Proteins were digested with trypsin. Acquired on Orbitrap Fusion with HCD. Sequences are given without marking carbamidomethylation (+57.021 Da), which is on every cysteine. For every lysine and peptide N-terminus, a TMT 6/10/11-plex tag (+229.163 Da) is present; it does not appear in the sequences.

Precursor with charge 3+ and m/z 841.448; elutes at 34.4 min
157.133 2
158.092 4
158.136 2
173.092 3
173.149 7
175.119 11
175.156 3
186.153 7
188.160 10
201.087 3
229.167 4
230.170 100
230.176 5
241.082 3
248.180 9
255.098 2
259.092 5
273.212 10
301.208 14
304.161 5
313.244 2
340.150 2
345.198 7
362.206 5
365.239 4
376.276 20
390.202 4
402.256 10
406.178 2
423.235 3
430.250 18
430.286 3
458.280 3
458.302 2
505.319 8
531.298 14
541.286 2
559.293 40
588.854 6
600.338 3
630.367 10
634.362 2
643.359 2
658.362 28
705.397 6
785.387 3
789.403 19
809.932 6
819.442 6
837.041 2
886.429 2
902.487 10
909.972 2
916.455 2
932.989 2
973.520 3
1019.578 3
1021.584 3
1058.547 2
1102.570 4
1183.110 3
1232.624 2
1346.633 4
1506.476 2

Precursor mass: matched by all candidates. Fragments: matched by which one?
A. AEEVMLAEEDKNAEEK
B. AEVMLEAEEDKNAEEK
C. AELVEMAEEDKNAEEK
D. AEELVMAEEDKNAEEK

A fits best. Count of matched b and y ions: 16 for A, 12 for B, 12 for C and 13 for D.

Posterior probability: 0.99
Identified fragments:
173.092  int AE-CO
201.087  int AE
230.170  cleaved tag
241.082  int EE-H2O
259.092  int EE
273.212  a1
301.208  b1
376.276  y1
402.256  a2
430.250  b2
505.319  y2
531.298  a3
541.286  b3-H2O
559.293  b3
588.854  y6^2+
630.367  a4
634.362  y3
658.362  b4
705.397  y4
789.403  b5
819.442  y5
902.487  b6
932.989  y12^2+
973.520  b7
1102.570  b8
1346.633  b10